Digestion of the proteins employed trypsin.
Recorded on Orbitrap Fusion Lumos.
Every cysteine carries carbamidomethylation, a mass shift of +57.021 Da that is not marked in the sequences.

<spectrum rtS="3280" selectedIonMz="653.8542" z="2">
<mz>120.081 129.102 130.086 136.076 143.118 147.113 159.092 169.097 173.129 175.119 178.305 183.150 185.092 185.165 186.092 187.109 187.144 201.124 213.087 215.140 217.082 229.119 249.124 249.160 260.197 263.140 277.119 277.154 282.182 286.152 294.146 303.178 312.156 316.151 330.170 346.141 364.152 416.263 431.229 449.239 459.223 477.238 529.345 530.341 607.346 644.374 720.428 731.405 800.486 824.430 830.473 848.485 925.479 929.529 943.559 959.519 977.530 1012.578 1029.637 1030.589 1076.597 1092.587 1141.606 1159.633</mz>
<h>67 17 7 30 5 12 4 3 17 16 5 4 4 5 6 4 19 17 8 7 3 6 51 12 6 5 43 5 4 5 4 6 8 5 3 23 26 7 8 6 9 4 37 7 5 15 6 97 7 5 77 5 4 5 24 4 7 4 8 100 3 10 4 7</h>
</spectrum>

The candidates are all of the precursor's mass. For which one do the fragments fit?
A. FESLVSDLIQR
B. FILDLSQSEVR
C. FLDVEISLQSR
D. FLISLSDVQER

The answer is A, FESLVSDLIQR.

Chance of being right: 0.99
Ion assignments:
immonium F 120.08
internal VS-H2O 169.10
internal SL-CO 173.13
y1 175.12
internal VS 187.11
internal SL 201.12
internal ES 217.08
internal DL 229.12
a2 249.12
b2 277.12
y2-NH3 286.15
y2 303.18
internal SDL 316.15
b3-H2O 346.14
b3 364.15
y3 416.26
a4 449.24
b4-H2O 459.22
b4 477.24
y4 529.35
y5 644.37
y6 731.41
y7 830.47
y8 943.56
y9-H2O 1012.58
y9 1030.59
y10 1159.63